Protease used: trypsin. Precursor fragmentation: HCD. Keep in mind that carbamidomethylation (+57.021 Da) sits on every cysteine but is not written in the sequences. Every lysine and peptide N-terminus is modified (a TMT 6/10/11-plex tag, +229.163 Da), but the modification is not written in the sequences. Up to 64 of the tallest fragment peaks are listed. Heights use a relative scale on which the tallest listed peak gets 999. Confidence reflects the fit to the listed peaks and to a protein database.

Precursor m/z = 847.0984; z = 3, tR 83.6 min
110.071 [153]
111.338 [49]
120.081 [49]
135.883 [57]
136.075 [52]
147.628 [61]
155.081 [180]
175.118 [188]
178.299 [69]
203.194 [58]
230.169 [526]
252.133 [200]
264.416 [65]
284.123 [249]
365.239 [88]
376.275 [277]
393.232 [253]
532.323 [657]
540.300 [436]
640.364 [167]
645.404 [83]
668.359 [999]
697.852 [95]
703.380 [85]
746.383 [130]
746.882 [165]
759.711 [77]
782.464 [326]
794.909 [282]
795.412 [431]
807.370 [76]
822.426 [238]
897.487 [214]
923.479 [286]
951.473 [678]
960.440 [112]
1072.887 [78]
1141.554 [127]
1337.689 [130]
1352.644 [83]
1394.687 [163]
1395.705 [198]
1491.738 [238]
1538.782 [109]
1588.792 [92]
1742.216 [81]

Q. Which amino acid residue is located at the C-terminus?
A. That is arginine (R).

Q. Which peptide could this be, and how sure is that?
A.
  YFQPGEPPGPVEDDHIPFLR	99%

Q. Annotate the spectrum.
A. 110.07 is imm. H; 120.08 is imm. F; 136.08 is imm. Y; 155.08 is int. PG; 175.12 is y1; 230.17 is intact tag; 252.13 is int. PPG; 284.12 is int. PGE; 365.24 is a1; 393.23 is b1; 532.32 is y4; 540.30 is b2; 640.36 is a3; 645.40 is y5; 668.36 is b3; 697.85 is y12^2; 746.38 is y13^2; 746.88 is y13^2+i; 782.46 is y6; 794.91 is y14^2; 795.41 is y14^2+i; 822.43 is b5; 897.49 is y7; 923.48 is a6; 951.47 is b6; 1141.55 is y9; 1337.69 is y11; 1394.69 is y12; 1491.74 is y13; 1588.79 is y14

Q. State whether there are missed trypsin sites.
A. None present.

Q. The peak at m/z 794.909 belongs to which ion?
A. Peak m/z 794.909 -> y14^2: the last 14 residues (PPGPVEDDHIPFLR), charge 2+.

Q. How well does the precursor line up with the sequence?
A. -0.5 ppm, based on a calculated m/z of 847.0988.

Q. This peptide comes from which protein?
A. Glutaminyl-peptide cyclotransferase-like protein (Qpctl, Q8BH73, Mus musculus), residues 315 to 334.